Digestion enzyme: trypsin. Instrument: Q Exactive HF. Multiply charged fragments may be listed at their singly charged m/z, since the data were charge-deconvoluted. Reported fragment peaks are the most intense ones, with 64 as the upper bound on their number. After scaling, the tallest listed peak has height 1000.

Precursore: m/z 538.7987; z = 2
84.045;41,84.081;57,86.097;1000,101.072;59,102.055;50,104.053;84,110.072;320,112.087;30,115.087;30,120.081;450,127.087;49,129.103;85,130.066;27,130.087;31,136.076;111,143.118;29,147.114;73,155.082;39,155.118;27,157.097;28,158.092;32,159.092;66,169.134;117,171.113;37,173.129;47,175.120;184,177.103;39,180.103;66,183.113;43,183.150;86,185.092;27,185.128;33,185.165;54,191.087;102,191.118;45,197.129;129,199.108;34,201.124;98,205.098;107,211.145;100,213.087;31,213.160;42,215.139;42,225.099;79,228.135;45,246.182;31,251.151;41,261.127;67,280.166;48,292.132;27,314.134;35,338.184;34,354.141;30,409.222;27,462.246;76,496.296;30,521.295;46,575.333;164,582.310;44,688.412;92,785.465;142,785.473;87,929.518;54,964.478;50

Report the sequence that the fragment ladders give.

Precursor neutral mass is 1075.583 Da (m/z 538.7987, charge state 2+).

The y ladder begins at 19.018 (water plus a proton) and is read from the C-terminus:
y1 175.120: +156.102 = R
y3 462.246: +287.126 = a mass that would fit M + R, or T + W
y4 575.333: +113.087 = L/I
y5 688.412: +113.079 = L/I
y6 785.465: +97.053 = P
y8 929.518: +144.053 = a mass that would fit G + S
Gap between the last y ion and the whole peptide (MH+): 147.07 = F

Starting from a proton (1.007), the b series reads from the N-terminus:
b2 205.098: +204.091 = a mass that would fit F + G
b3 292.132: +87.034 = S

Between the cleavages of b 205.098 and y 929.518, by the precursor mass: 57.02 = G

That gives FGSPLL(287.126 Da)R; these steps do not settle the rest. Each L may be isoleucine.

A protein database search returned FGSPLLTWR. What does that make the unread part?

Gap 287.126 -> TW (287.127)
Calculated mass 1075.581 Da; observed 1075.583 Da.

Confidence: high
Peak identities: y1+ at 175.12; y3+ at 462.25; y4+ at 575.33; y5+ at 688.41; y6+ at 785.47; y8+ at 929.52; b2+ at 205.10; b3+ at 292.13; y1-NH3+ at 158.09; a2+ at 177.10; SP-CO internal at 157.10; PL-CO internal at 183.15; SP internal at 185.09; LT-H2O internal at 197.13; PL internal at 211.15; LT internal at 215.14; L/I immonium at 86.10; R-NH3 immonium at 112.09; F immonium at 120.08; W immonium at 159.09